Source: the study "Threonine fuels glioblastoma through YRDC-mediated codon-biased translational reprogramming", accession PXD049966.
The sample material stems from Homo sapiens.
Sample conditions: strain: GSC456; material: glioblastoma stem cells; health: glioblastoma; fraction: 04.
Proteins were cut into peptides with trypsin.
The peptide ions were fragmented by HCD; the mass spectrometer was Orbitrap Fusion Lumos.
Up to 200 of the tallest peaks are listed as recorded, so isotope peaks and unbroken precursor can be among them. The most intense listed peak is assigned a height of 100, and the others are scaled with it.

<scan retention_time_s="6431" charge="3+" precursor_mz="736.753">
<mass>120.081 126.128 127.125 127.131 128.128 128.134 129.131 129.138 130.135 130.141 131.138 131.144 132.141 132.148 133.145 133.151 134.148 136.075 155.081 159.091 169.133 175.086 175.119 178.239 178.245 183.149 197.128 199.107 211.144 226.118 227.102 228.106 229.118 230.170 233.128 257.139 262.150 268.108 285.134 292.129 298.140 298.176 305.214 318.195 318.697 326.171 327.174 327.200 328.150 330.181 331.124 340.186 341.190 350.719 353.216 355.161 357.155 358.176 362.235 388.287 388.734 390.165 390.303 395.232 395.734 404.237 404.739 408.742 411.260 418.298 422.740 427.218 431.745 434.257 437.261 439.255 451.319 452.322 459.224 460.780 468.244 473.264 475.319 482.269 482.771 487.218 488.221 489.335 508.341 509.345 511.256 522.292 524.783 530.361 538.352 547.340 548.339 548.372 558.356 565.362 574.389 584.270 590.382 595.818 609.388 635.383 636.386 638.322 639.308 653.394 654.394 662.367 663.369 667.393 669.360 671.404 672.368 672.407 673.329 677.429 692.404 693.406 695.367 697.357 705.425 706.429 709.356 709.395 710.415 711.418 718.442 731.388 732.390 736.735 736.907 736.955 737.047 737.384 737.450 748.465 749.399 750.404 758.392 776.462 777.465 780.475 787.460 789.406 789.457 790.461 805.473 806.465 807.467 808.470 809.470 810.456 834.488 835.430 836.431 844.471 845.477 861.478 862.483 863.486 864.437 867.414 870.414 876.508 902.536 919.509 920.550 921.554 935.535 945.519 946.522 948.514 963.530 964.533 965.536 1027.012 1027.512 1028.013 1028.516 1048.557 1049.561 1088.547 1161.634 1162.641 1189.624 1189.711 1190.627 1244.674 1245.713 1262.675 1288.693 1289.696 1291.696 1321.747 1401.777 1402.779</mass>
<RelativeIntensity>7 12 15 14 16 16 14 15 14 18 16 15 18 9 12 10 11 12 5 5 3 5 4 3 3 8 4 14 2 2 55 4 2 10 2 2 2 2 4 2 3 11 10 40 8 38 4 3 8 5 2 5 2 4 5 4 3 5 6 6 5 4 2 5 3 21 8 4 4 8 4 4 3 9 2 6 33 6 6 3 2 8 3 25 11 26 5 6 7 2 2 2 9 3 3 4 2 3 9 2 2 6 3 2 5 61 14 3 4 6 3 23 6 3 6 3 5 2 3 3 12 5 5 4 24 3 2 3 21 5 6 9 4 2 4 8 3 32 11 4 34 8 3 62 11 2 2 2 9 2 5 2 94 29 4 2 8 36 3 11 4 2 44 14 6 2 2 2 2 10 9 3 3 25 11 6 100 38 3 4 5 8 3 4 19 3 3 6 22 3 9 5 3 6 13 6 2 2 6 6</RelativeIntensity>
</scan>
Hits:
  [+304.2071]-ELDSITPEVLPGW[+15.9949]K[+304.2071], high, 90%
PTMs: a TMTpro tag on the N-terminus, oxidation on W13 and a TMTpro tag on K14
Formula: C89[13C]14H164N18[15N]4O30
Cleavages seen: 12 of 13
Source protein: MICOS complex subunit MIC60 (IMMT, Q16891)
Location: 372-385
Protein's organism: Homo sapiens
Peak identities:
451.319: y1
653.394: y2
327.200: y2 2+
710.415: y3
807.467: y4
404.237: y4 2+
920.550: y5
460.780: y5 2+
1245.713: y8
434.257: b1
547.340: b2
662.367: b3
749.399: b4
862.483: b5
963.530: b6
1189.624: b8
1288.693: b9
1401.777: b10
635.383: y2-H2O
692.404: y3-H2O
789.457: y4-H2O
731.388: b4-H2O
844.471: b5-H2O
945.519: b6-H2O
834.488: a5
935.535: a6
1161.634: a8
326.171: PEV internal
328.150: TPE internal
357.155: PGW[+15.9949] internal
427.218: TPEV internal
439.255: PEVL internal
159.091: imm W
305.214: whole tag
126.128: reporter ion
127.125: reporter ion
127.131: reporter ion
128.128: reporter ion
128.134: reporter ion
129.131: reporter ion
129.138: reporter ion
130.135: reporter ion
130.141: reporter ion
131.138: reporter ion
131.144: reporter ion
132.141: reporter ion
132.148: reporter ion
133.145: reporter ion
133.151: reporter ion
134.148: reporter ion
327.174: PEV internal iso1
404.739: y4 2+ iso1
452.322: y1 iso1
548.339: b2 iso1
636.386: y2-H2O iso1
654.394: y2 iso1
663.369: b3 iso1
693.406: y3-H2O iso1
711.418: y3 iso1
732.390: b4-H2O iso1
750.404: b4 iso1
790.461: y4-H2O iso1
808.470: y4 iso1
809.470: y4 iso2
845.477: b5-H2O iso1
863.486: b5 iso1
921.554: y5 iso1
946.522: b6-H2O iso1
964.533: b6 iso1
965.536: b6 iso2
1190.627: b8 iso1
1289.696: b9 iso1
1402.779: b10 iso1